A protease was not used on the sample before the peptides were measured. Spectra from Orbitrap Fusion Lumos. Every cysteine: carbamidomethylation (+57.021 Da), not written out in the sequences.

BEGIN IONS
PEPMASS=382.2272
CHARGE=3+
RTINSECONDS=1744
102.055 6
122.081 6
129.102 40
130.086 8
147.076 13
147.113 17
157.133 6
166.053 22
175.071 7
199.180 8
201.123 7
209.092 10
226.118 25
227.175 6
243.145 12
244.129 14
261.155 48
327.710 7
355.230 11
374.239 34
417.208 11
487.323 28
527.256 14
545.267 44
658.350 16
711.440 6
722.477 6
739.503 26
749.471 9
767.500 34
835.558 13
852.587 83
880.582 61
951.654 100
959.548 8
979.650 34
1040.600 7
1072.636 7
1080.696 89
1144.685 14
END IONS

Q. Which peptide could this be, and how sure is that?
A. SSNKQILINK (prob. 0.99)

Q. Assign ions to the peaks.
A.
mz,ion
147.113,y1
261.155,y2
374.239,y3
487.323,y4
175.071,b2
417.208,b4
545.267,b5
658.350,b6
129.102,y1-H2O
130.086,y1-NH3
243.145,y2-H2O
244.129,y2-NH3
711.440,y6-NH3
1040.600,y9-NH3
527.256,b5-H2O
147.076,a2

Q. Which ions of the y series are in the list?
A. y1, y2, y3 and y4.

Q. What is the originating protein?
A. DNA endonuclease RBBP8 (RBBP8, Q99708), residues 401 to 410.

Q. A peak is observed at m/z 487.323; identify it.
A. m/z 487.323 is y4: the last 4 residues (LINK), charge 1+.